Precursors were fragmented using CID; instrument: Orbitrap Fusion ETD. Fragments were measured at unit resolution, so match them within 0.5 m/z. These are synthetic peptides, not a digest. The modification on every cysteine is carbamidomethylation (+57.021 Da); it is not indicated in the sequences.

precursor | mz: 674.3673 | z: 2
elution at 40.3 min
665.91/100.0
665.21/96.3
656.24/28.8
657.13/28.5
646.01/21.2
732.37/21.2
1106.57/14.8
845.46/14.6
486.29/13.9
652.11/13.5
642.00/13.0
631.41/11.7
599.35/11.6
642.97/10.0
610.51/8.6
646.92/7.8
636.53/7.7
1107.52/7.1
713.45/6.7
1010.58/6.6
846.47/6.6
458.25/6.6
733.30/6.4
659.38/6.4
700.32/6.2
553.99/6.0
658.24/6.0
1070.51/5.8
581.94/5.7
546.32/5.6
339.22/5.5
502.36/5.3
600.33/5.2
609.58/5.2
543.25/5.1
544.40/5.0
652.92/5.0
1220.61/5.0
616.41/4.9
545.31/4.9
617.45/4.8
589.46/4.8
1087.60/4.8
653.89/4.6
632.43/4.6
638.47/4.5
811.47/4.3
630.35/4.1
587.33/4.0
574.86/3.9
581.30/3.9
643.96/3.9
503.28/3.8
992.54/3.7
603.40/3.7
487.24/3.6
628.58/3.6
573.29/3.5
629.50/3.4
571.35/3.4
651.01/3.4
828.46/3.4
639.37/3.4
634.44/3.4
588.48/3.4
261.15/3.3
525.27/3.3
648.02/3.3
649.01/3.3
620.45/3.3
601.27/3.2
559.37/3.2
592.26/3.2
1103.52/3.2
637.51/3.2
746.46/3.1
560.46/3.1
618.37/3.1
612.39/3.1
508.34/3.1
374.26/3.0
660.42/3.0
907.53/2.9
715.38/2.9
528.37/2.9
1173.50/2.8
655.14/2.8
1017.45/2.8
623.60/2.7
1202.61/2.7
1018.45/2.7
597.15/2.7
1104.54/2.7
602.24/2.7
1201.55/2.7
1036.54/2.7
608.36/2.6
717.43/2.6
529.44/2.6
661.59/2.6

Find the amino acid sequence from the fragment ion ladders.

Precursor (2+) at m/z 674.3673: neutral mass 1346.720 Da.

Beginning at water plus a proton (19.018), read the y ions from the C-terminus:
y2 261.15: +242.13 = possibly E + L/I, or K/Q + N (order not shown)
y3 374.26: +113.11 = L/I
y4 502.36: +128.10 = K/Q
y5 631.41: +129.05 = E
y6 732.37: +100.96 = T
y7 845.46: +113.09 = L/I
y8 992.54: +147.08 = F
y(n) 1106.57: +114.03 = tentatively N, or G + G
Remainder from the last y ion to MH+: 241.16 = possibly K/Q + L/I (order not shown)

b ladder, starting at 1.007 for a proton, read from the N-terminus:
b(n) 616.41: +615.40 = a stretch of undetermined residues
b(n) 717.43: +101.02 = T
b(n) 1087.60: +370.17 = a stretch of undetermined residues
Delta mass, final b ion to full peptide (MH+ minus water): 242.12 = possibly E + L/I, or K/Q + N (order not shown)

The steps fix <gap 241.16><gap 114.03>FLTE(K/Q)L<gap 242.13>, where a mass stands for residues that they leave open. Mass does not tell L from I, so L stands for either.

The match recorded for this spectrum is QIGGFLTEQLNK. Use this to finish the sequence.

Gap 241.16 -> QI (241.143)
Gap 114.03 -> GG (114.043)
Gap 242.13 -> NK (242.138)
Total: 1346.719 Da calculated, 1346.720 Da from the precursor.

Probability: 0.99
Fragment matches:
| m/z | ion |
|---|---|
| 665.21 | precursor-H2O^2+ |
| 732.37 | y6 |
| 1106.57 | y10 |
| 845.46 | y7 |
| 486.29 | b5-NH3 |
| 631.41 | y5 |
| 599.35 | b6-NH3 |
| 610.51 | y11^2+ |
| 1107.52 | y10 iso1 |
| 733.30 | y6 iso1 |
| 700.32 | b7-NH3 |
| 1070.51 | b10-NH3 |
| 339.22 | b4-NH3 |
| 502.36 | y4 |
| 600.33 | b6-NH3 iso1 |
| 616.41 | b6 |
| 1087.60 | b10 |
| 632.43 | y5 iso1 |
| 992.54 | y8 |
| 487.24 | b5-NH3 iso1 |
| 261.15 | y2 |
| 374.26 | y3 |
| 715.38 | y6-NH3 |
| 1202.61 | y11-NH3 |
| 717.43 | b7 |